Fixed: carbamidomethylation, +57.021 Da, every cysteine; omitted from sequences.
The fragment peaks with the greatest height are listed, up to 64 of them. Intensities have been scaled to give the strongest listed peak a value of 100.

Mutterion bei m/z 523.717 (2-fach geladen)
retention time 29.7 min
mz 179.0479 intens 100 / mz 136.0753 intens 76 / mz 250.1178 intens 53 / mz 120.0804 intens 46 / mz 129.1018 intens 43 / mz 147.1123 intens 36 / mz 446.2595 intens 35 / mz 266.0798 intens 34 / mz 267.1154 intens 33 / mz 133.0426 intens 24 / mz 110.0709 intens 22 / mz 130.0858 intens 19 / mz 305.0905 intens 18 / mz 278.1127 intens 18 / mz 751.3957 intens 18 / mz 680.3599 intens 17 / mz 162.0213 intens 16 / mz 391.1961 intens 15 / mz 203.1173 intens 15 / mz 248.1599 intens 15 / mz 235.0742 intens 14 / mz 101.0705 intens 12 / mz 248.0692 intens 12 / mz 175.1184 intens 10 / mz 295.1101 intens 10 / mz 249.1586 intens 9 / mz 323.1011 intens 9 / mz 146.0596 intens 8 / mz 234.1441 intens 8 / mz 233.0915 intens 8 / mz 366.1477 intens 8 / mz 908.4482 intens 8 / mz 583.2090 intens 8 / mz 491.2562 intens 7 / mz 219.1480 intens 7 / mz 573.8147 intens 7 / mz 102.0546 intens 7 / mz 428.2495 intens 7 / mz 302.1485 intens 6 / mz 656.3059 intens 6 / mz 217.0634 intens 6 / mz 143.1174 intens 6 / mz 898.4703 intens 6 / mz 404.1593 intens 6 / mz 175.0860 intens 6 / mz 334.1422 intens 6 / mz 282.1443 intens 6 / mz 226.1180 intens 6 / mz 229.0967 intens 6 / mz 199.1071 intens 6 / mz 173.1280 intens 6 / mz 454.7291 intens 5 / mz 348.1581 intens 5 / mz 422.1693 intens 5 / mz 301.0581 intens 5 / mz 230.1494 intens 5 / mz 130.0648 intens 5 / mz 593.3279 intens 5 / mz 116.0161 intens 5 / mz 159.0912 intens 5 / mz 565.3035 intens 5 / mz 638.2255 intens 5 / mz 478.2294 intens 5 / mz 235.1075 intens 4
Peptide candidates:
* NYLSM[Oxidation]VGSC (0.99)
Modifications: oxidation on M5 | Elemental formula: C42H67N11O16S2 | Theoretical neutral mass: 1045.4209 Da | Intensity explained: 41% | Cleavages seen: 7 of 8 | Source protein: Vitamin D-binding protein (Gc, P21614) | Neutral mass: 1045.419 Da | Stretches of unproven order: N1-Y2
Peak labels:
* 133.0426 = imm. C(cam)
* 136.0753 = imm. Y
* 179.0479 = y1
* 248.0692 = y2-H2O
* 250.1178 = a2
* 266.0798 = y2
* 278.1127 = b2
* 305.0905 = y3-H2O
* 323.1011 = y3
* 334.1422 = int(SM[Oxidation]V)
* 348.1581 = int(LSM[Oxidation])
* 391.1961 = b3
* 404.1593 = y4-H2O
* 422.1693 = y4
* 478.2294 = b4
* 638.2255 = y6-H2O

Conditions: The sample material stems from Mus musculus. Sample details: material: blood plasma. The enzyme used for digestion was trypsin. Which fragmentation method? HCD.